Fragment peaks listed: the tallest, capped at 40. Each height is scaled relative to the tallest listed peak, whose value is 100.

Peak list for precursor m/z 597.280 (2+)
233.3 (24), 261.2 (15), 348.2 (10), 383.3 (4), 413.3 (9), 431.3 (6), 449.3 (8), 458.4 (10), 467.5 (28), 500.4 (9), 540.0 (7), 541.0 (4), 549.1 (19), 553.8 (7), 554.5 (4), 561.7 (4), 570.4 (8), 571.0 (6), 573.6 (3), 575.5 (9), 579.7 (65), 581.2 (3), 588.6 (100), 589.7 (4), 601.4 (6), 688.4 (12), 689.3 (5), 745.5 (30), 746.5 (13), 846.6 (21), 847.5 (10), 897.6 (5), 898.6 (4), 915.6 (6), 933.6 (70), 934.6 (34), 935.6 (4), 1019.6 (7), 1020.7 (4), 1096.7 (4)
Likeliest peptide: PYSTGSTSTHR
How sure: 0.99
Modifications: none | Chemical formula: C49H76N16O19 | Theoretical neutral mass: 1192.5473 Da | Explained intensity: 79% | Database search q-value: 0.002 | From protein: Mitochondrial glutamate carrier 2 (Slc25a18, Q9DB41) | Location: 157-167 | Measured neutral mass: 1192.545 Da | Order not fixed by the main ion series: T9-H10
Interpreted peaks: 233.3 a2 | 261.2 b2 | 348.2 b3 | 413.3 y3 | 431.3 b4-H2O | 449.3 b4 | 458.4 y9-H2O^2 | 467.5 y9^2 | 500.4 y4 | 540.0 y10-H2O^2 | 549.1 y10^2 | 575.5 b6-H2O | 588.6 prec-H2O^2 | 601.4 y5 | 688.4 y6 | 689.3 y6 iso1 | 745.5 y7 | 746.5 y7 iso1 | 846.6 y8 | 847.5 y8 iso1 | 915.6 y9-H2O | 933.6 y9 | 934.6 y9 iso1 | 1019.6 b10 | 1020.7 b10 iso1 | 1096.7 y10

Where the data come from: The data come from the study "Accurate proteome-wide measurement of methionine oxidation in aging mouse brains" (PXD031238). Sample organism: Mus musculus. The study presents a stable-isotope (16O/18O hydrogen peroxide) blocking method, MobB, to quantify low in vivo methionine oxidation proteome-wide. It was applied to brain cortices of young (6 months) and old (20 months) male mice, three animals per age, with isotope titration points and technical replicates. Digestion protease: trypsin. Mass spectrometer: Orbitrap Fusion Lumos. Fragmentation method: CID. Low-resolution MS/MS; allow 0.5 m/z on fragment masses.